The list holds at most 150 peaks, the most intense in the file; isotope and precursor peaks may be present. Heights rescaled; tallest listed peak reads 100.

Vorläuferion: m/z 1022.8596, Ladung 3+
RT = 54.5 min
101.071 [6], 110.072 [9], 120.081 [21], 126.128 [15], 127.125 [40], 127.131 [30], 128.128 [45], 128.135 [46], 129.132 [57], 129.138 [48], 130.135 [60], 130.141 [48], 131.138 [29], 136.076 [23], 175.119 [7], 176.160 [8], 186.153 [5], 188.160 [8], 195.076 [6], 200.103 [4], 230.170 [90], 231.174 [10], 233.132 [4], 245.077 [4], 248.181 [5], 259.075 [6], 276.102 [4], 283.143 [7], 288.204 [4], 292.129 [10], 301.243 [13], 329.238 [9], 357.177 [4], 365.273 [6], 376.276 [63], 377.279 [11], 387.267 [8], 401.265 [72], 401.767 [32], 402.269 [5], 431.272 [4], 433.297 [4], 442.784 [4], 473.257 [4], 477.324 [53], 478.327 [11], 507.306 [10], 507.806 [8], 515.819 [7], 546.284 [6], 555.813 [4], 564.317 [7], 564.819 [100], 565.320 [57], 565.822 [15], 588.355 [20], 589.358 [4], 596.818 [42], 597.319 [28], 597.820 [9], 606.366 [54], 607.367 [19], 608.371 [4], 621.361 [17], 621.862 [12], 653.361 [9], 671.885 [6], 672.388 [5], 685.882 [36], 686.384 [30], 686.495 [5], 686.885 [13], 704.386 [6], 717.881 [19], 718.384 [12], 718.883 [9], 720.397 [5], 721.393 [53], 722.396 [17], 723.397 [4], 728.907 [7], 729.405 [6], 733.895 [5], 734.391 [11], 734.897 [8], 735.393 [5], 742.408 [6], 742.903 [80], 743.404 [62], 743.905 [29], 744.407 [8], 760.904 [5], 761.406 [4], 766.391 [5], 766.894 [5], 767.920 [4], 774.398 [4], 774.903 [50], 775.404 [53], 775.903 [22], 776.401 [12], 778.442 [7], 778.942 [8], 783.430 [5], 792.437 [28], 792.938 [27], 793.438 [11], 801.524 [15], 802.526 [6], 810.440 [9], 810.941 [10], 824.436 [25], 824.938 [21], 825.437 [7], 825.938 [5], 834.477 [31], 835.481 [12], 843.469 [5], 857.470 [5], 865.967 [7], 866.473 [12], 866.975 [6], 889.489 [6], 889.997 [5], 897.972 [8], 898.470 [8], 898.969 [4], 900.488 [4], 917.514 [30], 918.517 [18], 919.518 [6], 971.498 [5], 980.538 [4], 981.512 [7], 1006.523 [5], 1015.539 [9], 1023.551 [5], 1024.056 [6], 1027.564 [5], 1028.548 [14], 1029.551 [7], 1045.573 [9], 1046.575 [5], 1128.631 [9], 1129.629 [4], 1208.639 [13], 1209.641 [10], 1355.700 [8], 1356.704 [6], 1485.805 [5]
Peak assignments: 376.276 (y(1) +K(+229.16)), 477.324 (y(2) +T), 606.366 (y(3) +E), 721.393 (y(4) +D), 834.477 (y(5) +I), 981.512 (y(6) +M(+15.99)), 329.238 (b(1) +(+229.16)-V), 686.495 (b(2) +K(+229.16)), 801.524 (b(3) +D), 401.265 (b(3)++), 596.818 (b(6)++ +M(+15.99)ED), 653.361 (b(7)++ +L), 717.881 (b(8)++ +E), 774.903 (b(9)++ +N), 824.436 (b(10)++ +V), 897.972 (b(11)++ +F), 588.355 (y(3)-H2O), 917.514 (y(6)-CH4SO), 1045.573 (y(7)-CH4SO), 546.284 (y(7)-H2O++), 1208.639 (y(8)-CH4SO), 1355.700 (y(9)-CH4SO), 1128.631 (b(6)-CH4SO), 766.391 (b(9)-NH3++), 301.243 (a(1)), 245.077 (internal ED), 276.102 (internal QM(+15.99)), 292.129 (internal YQ), 357.177 (internal LEN), 101.071 (immonium Q), 120.081 (immonium F), 136.076 (immonium Y), 230.170 (intact tag), 126.128 (reporter), 127.125 (reporter), 127.131 (reporter), 128.128 (reporter), 128.135 (reporter), 129.132 (reporter), 129.138 (reporter), 130.135 (reporter), 130.141 (reporter), 131.138 (reporter), 231.174 (intact tag isotope), 377.279 (y(1) isotope), 401.767 (b(3)++ isotope), 402.269 (b(3)++ 2nd isotope), 478.327 (y(2) isotope), 589.358 (y(3)-H2O isotope), 597.319 (b(6)++ isotope), 597.820 (b(6)++ 2nd isotope), 607.367 (y(3) isotope), 608.371 (y(3) 2nd isotope), 718.384 (b(8)++ isotope), 718.883 (b(8)++ 2nd isotope), 722.396 (y(4) isotope), 723.397 (y(4) 2nd isotope), 766.894 (b(9)-NH3++ isotope), 775.404 (b(9)++ isotope), 775.903 (b(9)++ 2nd isotope), 776.401 (b(9)++ 3rd isotope), 802.526 (b(3) isotope), 824.938 (b(10)++ isotope), 825.437 (b(10)++ 2nd isotope), 825.938 (b(10)++ 3rd isotope), 835.481 (y(5) isotope), 898.470 (b(11)++ isotope), 898.969 (b(11)++ 2nd isotope), 918.517 (y(6)-CH4SO isotope), 919.518 (y(6)-CH4SO 2nd isotope), 1046.575 (y(7)-CH4SO isotope), 1129.629 (b(6)-CH4SO isotope), 1209.641 (y(8)-CH4SO isotope), 1356.704 (y(9)-CH4SO isotope)
First choice: (+229.16)-VK(+229.16)DM(+15.99)EDLENVFYQM(+15.99)IDETK(+229.16) (99%)
Elemental formula: C126[13C]12H219N26[15N]3O44S2
Precursor mass error: +0.8 ppm
Bonds covered: 15 of 18

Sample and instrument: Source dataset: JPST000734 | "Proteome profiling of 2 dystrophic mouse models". Biological source: Mus musculus. The peptides result from digestion with trypsin. The fragmentation method was HCD, and the measurements were made on Q Exactive.